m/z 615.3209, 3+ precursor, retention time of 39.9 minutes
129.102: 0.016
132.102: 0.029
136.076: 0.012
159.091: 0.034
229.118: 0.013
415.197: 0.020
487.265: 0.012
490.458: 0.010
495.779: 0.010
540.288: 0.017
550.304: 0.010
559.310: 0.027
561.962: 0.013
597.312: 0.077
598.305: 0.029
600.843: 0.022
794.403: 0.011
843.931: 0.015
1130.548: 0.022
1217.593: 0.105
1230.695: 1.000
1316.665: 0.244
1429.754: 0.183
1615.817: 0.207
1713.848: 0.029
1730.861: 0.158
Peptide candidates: {"IDWLVSNQSVRNRQE": "90%"}
PTMs: none
Monoisotopic mass: 1842.9337 Da
Matched intensity: 44%
Cleavages seen: 6 of 14
From protein: Pleckstrin (PLEK, P08567)
Protein's organism: Homo sapiens
Peak annotations: 1130.548 -> y9, 1217.593 -> y10, 1316.665 -> y11, 1429.754 -> y12, 1615.817 -> y13, 1730.861 -> y14, 229.118 -> b2, 415.197 -> b3, 1713.848 -> y14-NH3, 159.091 -> Imm-W

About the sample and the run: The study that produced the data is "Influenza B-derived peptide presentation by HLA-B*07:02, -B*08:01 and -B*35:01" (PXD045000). The sample comes from Homo sapiens. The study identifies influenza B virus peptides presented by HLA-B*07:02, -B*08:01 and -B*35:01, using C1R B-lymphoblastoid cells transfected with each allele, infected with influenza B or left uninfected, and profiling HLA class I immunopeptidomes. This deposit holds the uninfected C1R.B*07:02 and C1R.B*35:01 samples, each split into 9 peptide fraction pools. The sample: strain: C1R.B*07:02; material: B-lymphoblastoid cells; genotype: transfected with HLA-B*07:02; treatment: uninfected; extract: HLA class I peptides immunopurified with W6/32 antibody; fraction: pool 8. No protease step here; the peptides were measured undigested. The peptides were measured on Q Exactive.